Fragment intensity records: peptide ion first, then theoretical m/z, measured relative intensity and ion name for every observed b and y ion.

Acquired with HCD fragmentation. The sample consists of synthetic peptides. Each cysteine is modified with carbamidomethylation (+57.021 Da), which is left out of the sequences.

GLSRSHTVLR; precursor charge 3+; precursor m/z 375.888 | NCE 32
171.1128, 10 b2+
175.1190, 74 y1+
244.6632, 1 y4++
258.1448, 1 b3+
288.2030, 36 y2+
313.1927, 6 y5++
319.6721, 11 b6++
356.7086, 5 y6++
387.2714, 42 y3+
414.2459, 5 b4+
434.7592, 3 y7++
476.2722, 2 b9++
478.2752, 100 y8++
488.3191, 56 y4+
501.2780, 5 b5+
534.8173, 3 y9++
625.3780, 5 y5+
638.3369, 11 b6+
712.4100, 10 y6+

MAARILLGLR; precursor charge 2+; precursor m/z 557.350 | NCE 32
175.1190, 100 y1+
203.0849, 30 b2+
274.1220, 12 b3+
288.2030, 3 y2+
345.2245, 21 y3+
413.7520, 3 b8++
420.7925, 5 y7++
430.2231, 21 b4+
456.3111, 11 y8++
458.3085, 22 y4+
491.8297, 8 y9++
543.3072, 7 b5+
571.3926, 40 y5+
656.3912, 16 b6+
684.4767, 46 y6+
769.4753, 28 b7+
826.4968, 46 b8+
939.5808, 52 b9+

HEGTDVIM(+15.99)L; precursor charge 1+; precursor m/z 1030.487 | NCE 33
267.1088, 67 b2+
279.1373, 16 y2+
324.1302, 6 b3+
392.2214, 7 y3+
425.1779, 13 b4+
540.2049, 98 b5+
639.2733, 100 b6+
752.3574, 69 b7+
899.3928, 10 b8+

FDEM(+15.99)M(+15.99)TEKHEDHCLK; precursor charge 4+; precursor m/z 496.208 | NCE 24
147.1128, 4 y1+
263.1026, 13 b2+
279.1469, 4 y4++
336.6603, 4 y5++
356.1748, 2 y8+++
420.2275, 2 y3+
475.8481, 2 b11+++
481.8834, 2 y11+++
530.8951, 11 y12+++
533.7585, 3 y8++
557.2864, 6 y4+
573.9094, 45 y13+++
598.2798, 3 y9++
612.2516, 100 y14+++
648.8037, 4 y10++
655.7550, 3 b10++
722.3214, 3 y11++
795.8391, 3 y12++

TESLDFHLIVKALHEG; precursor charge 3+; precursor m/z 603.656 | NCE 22
205.0819, 1 y2+
231.0975, 34 b2+
318.1296, 5 b3+
327.6821, 1 y6++
342.1408, 3 y3+
377.2163, 1 y7++
415.6876, 1 b7++
431.2137, 1 b4+
433.7584, 1 y8++
455.2249, 1 y4+
472.2296, 1 b8++
490.3004, 1 y9++
526.2620, 2 y5+
528.7717, 1 b9++
546.2406, 1 b5+
558.8298, 3 y10++
578.3058, 1 b10++
632.3641, 8 y11++
654.3569, 3 y6+
677.8719, 1 b12++
689.8775, 11 y12++
693.3090, 1 b6+
734.4139, 1 b13++
746.4196, 9 y13++
753.4254, 5 y7+
789.9355, 100 y14++
802.9434, 3 b14++
830.3679, 1 b7+
854.4568, 5 y15++
866.5094, 3 y8+
943.4520, 1 b8+
979.5935, 2 y9+
1056.5360, 1 b9+
1116.6523, 1 y10+
1155.6045, 1 b10+

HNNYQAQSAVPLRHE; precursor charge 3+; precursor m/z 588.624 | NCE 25
148.0604, 14 y1+
252.1091, 3 b2+
265.1113, 1 b4++
285.1194, 2 y2+
326.1823, 33 y5++
329.1406, 7 b5++
364.6592, 14 b6++
366.1520, 2 b3+
375.7165, 7 y6++
411.2350, 1 y7++
428.6884, 10 b7++
441.2205, 2 y3+
454.7511, 4 y8++
472.2045, 21 b8++
507.7230, 5 b9++
518.7803, 2 y9++
529.2154, 4 b4+
554.2989, 5 y10++
554.3045, 5 y4+
618.3282, 1 y11++
651.3573, 100 y5+
657.2739, 17 b5+
699.8599, 1 y12++
728.3110, 12 b6+
740.3762, 2 b13++
750.4257, 13 y6+
756.8813, 2 y13++
808.9056, 2 b14++
813.9028, 4 y14++
821.4628, 8 y7+
856.3696, 5 b7+
908.4948, 14 y8+
943.4017, 4 b8+
1014.4388, 16 b9+
1036.5535, 2 y9+
1107.5906, 1 y10+
1113.5072, 6 b10+

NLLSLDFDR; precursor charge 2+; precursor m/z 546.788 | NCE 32
175.1190, 18 y1+
228.1343, 42 b2+
290.1459, 1 y2+
341.2183, 23 b3+
428.2504, 2 b4+
437.2143, 21 y3+
552.2413, 17 y4+
665.3253, 21 y5+
752.3574, 100 y6+
865.4414, 98 y7+
978.5255, 1 y8+

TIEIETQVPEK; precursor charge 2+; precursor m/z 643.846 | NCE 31
147.1128, 66 y1+
215.1390, 98 b2+
344.1816, 44 b3+
373.2082, 100 y3+
457.2657, 6 b4+
472.2766, 16 y4+
586.3083, 11 b5+
600.3351, 10 y5+
687.3560, 7 b6+
701.3828, 29 y6+
830.4254, 47 y7+
943.5095, 42 y8+
1072.5521, 79 y9+